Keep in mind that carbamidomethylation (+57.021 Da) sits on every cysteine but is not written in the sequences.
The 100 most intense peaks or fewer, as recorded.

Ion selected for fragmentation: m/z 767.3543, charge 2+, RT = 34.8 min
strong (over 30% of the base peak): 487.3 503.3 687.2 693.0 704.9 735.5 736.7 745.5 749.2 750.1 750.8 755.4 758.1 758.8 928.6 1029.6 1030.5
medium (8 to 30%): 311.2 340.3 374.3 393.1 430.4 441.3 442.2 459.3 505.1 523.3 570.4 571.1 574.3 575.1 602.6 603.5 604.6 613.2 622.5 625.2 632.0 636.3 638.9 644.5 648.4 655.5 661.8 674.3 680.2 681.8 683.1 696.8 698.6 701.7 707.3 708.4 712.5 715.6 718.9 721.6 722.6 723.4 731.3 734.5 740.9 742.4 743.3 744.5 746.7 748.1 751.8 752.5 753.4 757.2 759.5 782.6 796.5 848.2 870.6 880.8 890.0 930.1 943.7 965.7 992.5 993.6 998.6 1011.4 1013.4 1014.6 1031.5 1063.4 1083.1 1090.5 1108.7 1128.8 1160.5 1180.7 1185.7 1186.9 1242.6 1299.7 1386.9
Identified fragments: 374.3 is y3; 503.3 is y4; 928.6 is y7; 1029.6 is y8; 1128.8 is y9; 1185.7 is y10; 1242.6 is y11; 1299.7 is y12; 1386.9 is y13; 1160.5 is b11; 487.3 is b6-H2O; 758.8 is prec-H2O 2+; 1186.9 is y10 isotope
Suggested sequence: M[Oxidation]SGGGVTYYVEQAR, probability 99%
Modified residues: oxidation on M1 | Formula: C65H100N18O23S | Theoretical neutral mass: 1532.6929 Da | Precursor mass error: +0.7 ppm | Explained intensity: 21% | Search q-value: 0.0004 | Observed mass: 1532.694 Da

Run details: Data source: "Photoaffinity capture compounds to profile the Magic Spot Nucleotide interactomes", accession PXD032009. Species in the dataset: Escherichia coli and Salmonella enterica subsp. enterica serovar Typhimurium. Protease used: trypsin. Expect fragment mass errors of up to 0.5 m/z.